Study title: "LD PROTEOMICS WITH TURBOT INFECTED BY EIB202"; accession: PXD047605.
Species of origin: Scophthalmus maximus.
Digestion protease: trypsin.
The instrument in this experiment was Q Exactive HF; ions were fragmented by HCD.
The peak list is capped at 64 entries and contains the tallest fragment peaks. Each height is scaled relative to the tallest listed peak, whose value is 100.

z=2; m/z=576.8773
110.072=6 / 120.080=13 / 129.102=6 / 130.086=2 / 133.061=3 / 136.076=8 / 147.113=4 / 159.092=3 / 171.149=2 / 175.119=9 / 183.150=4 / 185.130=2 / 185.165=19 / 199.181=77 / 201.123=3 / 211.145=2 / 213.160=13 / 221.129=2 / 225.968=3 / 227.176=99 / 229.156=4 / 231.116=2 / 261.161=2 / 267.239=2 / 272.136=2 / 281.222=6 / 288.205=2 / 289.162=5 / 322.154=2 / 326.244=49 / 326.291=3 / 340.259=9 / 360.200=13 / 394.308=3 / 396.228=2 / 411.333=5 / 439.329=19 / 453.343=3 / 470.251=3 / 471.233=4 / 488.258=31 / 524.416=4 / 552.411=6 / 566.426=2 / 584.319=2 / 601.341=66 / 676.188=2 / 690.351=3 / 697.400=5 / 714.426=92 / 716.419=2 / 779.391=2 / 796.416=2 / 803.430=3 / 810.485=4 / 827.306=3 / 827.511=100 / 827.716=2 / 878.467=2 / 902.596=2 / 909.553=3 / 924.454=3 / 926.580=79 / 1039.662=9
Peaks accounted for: 175.119 is y1, 289.162 is y2, 360.200 is y3, 488.258 is y4, 601.341 is y5, 714.426 is y6, 827.511 is y7, 926.580 is y8, 1039.662 is y9, 227.176 is b2, 326.244 is b3, 439.329 is b4, 552.411 is b5, 272.136 is y2-NH3, 471.233 is y4-NH3, 584.319 is y5-NH3, 697.400 is y6-NH3, 810.485 is y7-NH3, 909.553 is y8-NH3, 199.181 is a2, 411.333 is a4, 524.416 is a5, 185.165 is LV-CO internal, 213.160 is LV internal, 340.259 is ILL internal
Call: LLVILLQANR
ID confidence: confident
Also possible: -
Modified residues: none
Calculated mass: 1151.7390 Da
Precursor error: +0.9 ppm
Share of listed intensity explained: 85%
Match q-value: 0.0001
Neutral mass: 1151.740 Da
Residues the ladder does not order: none